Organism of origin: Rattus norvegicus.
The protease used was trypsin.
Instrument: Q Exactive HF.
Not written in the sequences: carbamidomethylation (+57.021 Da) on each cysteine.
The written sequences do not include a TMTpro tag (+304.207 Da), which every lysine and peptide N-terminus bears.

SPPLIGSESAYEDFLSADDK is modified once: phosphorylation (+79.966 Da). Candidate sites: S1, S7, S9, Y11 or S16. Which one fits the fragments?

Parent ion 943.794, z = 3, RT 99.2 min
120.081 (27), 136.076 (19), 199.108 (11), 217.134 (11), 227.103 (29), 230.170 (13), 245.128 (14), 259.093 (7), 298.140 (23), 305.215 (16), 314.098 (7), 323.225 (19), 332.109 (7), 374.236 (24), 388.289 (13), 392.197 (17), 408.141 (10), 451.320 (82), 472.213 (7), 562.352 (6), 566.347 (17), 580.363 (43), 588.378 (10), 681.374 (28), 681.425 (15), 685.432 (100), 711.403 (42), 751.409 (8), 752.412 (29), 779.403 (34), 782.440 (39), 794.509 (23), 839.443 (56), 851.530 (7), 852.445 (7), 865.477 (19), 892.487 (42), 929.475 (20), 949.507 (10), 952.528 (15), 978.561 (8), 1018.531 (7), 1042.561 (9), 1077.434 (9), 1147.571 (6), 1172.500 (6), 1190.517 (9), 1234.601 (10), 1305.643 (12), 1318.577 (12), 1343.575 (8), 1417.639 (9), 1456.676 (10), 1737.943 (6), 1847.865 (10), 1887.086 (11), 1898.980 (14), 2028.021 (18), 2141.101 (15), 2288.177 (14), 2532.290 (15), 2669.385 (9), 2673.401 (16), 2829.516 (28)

The assignment to S1 agrees with b_4+ at 779.403, b_5+ at 892.487 and b_6+ at 949.507, while the assignment to S7 does not. Compatible with b_4+ at 779.403, b_5+ at 892.487 and b_6+ at 949.507: S1. Not compatible: S9. Ion(s) b_4+ at 779.403, b_5+ at 892.487 and b_6+ at 949.507: match for S1, no match for Y11. The modification is assigned to S1: S[Phospho]PPLIGSESAYEDFLSADDK.

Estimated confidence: confident, 99%
Peak annotations: 120.081 -> F immonium; 136.076 -> Y immonium; 305.215 -> whole tag; 408.141 -> internal YED; 451.320 -> y_1+; 472.213 -> b_1+; 566.347 -> y_2+; 681.374 -> y_3+; 681.425 -> b_4-H3PO4+; 751.409 -> a_4+; 752.412 -> y_4+; 779.403 -> b_4+; 794.509 -> b_5-H3PO4+; 839.443 -> y_5+; 851.530 -> b_6-H3PO4+; 892.487 -> b_5+; 949.507 -> b_6+; 952.528 -> y_6+; 1018.531 -> b_7-H2O+; 1147.571 -> b_8-H2O+; 1234.601 -> b_9-H2O+; 1305.643 -> b_10-H2O+